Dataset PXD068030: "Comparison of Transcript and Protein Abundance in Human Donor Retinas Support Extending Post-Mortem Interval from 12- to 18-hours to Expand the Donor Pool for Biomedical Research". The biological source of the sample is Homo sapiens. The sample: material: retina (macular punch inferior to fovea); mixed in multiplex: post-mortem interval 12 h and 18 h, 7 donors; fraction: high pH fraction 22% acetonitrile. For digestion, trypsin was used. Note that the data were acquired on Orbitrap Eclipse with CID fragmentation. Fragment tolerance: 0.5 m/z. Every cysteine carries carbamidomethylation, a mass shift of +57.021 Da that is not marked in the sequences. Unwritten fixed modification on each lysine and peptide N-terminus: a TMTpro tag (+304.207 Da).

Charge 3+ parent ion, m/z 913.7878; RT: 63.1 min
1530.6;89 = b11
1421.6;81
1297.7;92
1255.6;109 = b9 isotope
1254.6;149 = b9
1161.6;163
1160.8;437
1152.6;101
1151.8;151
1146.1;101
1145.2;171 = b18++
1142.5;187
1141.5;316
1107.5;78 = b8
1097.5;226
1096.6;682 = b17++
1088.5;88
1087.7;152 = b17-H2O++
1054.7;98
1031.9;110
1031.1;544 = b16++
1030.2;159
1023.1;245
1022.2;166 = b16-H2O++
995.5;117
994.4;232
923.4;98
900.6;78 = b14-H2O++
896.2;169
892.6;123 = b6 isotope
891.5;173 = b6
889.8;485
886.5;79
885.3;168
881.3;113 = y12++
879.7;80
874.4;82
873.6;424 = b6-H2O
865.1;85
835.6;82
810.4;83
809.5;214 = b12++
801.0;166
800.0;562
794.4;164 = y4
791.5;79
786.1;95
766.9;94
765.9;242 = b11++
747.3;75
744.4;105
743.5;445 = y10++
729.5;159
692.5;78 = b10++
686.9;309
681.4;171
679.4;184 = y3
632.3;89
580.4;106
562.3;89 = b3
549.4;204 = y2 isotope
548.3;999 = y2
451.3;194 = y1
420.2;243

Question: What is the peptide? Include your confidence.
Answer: SVASNQSEM(+15.99)EFSSLQDMPK
Certainty: secure, 99%

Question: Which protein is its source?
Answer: Cell cycle and apoptosis regulator protein 2 (CCAR2, Q8N163), residues 675 to 693.

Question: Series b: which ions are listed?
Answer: b3, b6, b8, b9, b10, b11, b12, b16, b17 and b18.

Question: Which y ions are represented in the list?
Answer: y1, y2, y3, y4, y10 and y12.